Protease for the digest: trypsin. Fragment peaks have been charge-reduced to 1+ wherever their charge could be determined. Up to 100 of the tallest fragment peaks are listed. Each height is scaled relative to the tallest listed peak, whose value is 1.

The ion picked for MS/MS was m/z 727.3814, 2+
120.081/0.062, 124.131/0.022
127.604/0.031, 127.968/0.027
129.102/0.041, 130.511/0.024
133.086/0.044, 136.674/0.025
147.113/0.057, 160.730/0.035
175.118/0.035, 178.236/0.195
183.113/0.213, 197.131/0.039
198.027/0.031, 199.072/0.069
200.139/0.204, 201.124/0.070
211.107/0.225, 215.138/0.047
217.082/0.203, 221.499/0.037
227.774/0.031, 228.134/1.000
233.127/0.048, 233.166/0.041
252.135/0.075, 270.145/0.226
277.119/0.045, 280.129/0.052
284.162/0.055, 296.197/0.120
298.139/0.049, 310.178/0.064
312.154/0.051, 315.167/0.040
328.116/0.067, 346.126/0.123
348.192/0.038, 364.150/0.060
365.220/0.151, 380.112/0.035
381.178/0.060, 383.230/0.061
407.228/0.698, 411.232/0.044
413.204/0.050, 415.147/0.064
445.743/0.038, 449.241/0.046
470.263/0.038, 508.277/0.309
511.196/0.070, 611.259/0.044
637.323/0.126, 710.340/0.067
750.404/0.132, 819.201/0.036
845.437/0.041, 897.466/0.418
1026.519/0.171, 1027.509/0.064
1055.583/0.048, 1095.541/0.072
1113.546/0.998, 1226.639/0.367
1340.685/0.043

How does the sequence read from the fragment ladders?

The precursor is at m/z 727.3814, its charge is 2+, and its neutral mass is 1452.748 Da.

y series read C-terminus first; origin at water plus a proton (19.018):
y1 147.113: +128.095 = K
y2 310.178: +163.065 = Y
y3 407.228: +97.050 = P
y4 508.277: +101.049 = T
y5 637.323: +129.046 = E
y6 750.404: +113.081 = L/I
y7 897.466: +147.062 = F
y8 1026.519: +129.053 = E
y9 1113.546: +87.027 = S
y10 1226.639: +113.093 = L/I
y11 1340.685: +114.046 = N
Subtract the last y ion from the whole peptide (MH+): 113.07 = L/I

Record: peptide LNISEFLETPYK, matched; mass 1452.750 Da, calculated. Caveat: nothing in these steps tells L from I.

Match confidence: confident
Fragment ions:
b(2): 228.134
y(9): 1113.546
y(3): 407.228
y(7): 897.466
y(10): 1226.639
y(4): 508.277
b(2)-NH3: 211.107
internal IS-H2O: 183.113
a(2): 200.139
internal SE: 217.082
y(8): 1026.519
y(6): 750.404
y(5): 637.323
y(9)-H2O: 1095.541
internal IS: 201.124
internal SE-H2O: 199.072
y(2): 310.178
F immonium: 120.081
internal SEF: 364.150
y(1): 147.113
y(7)++: 449.241
internal EF: 277.119
y(11): 1340.685
y(1)-H2O: 129.102
internal NIS: 315.167